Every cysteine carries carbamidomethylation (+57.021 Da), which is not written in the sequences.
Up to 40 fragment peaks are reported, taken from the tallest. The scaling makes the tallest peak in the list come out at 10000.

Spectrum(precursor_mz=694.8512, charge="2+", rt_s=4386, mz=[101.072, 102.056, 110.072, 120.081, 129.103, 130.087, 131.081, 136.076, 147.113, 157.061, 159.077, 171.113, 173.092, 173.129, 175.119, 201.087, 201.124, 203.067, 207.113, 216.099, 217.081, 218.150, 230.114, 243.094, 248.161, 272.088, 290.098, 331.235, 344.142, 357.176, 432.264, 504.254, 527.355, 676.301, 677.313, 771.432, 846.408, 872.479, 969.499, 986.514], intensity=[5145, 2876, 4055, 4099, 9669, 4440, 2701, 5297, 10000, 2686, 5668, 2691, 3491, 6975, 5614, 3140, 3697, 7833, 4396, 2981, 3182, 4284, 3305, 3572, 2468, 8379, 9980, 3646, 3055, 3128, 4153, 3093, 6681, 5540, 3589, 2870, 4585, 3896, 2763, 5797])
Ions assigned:
  147.11 y1 +K
  218.15 y2 +A
  331.24 y3 +L
  527.36 y5 +PV
  771.43 y7 +DE
  872.48 y8 +T
  986.51 y9 +N
  203.07 b2 +SD
  290.10 b3 +S
  129.10 y1-H2O
  130.09 y1-NH3
  201.12 y2-NH3
  969.50 y9-NH3
  272.09 b3-H2O
  216.10 internal NT
  217.08 internal TD
  102.06 immonium E
Candidates: {"SDSLNTDEPVLAK": 0.99}
Mods: none
Formula: C58H97N15O24
Error: +3.4 ppm
Intensity explained: 50%
Cleavages seen: 9 of 12
Protein's organism: Caenorhabditis elegans
Precursor neutral mass: 1387.688 Da

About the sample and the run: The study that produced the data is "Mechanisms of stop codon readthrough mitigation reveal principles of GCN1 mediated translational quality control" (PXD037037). Species listed for the study: Caenorhabditis elegans and Homo sapiens. Digestion protease: trypsin. Mass spectrometer Q Exactive HF, fragmentation HCD.